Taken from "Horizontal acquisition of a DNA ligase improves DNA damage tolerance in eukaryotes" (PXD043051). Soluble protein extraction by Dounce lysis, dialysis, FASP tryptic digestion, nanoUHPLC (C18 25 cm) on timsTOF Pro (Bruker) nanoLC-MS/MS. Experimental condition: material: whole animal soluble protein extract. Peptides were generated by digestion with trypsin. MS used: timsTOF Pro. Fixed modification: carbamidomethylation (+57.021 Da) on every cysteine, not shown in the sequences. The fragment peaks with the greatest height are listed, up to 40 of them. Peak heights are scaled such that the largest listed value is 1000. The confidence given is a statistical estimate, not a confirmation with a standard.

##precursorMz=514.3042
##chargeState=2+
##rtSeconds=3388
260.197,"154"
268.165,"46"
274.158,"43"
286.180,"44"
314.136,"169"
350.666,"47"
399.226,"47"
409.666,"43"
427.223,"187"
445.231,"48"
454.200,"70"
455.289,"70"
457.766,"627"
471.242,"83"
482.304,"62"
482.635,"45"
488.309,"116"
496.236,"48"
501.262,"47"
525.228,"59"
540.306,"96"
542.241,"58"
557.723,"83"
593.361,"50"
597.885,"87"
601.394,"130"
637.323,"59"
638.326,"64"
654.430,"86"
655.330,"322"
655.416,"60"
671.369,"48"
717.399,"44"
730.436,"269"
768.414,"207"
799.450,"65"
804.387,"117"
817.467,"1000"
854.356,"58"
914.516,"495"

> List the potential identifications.
LPSELIDLK
Probability correct: 0.99
Alternative assignments: -

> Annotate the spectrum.
260.197 [y2], 314.136 [internal PSE], 399.226 [a4], 427.223 [b4], 455.289 [internal LIDL], 457.766 [y8 2+], 488.309 [y4], 540.306 [b5], 601.394 [y5], 655.330 [internal PSELID], 730.436 [y6], 768.414 [b7], 799.450 [y7-H2O], 817.467 [y7], 914.516 [y8]

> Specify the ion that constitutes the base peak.
The ion at m/z 817.467 is y7, corresponding to the last 7 residues (SELIDLK), charge 1+.

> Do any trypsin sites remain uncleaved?
No, none.

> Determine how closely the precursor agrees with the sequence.
The computed m/z is 514.3053; the error is therefore -2.2 ppm.

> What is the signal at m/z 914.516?
m/z 914.516 is y8: the last 8 residues (PSELIDLK), charge 1+.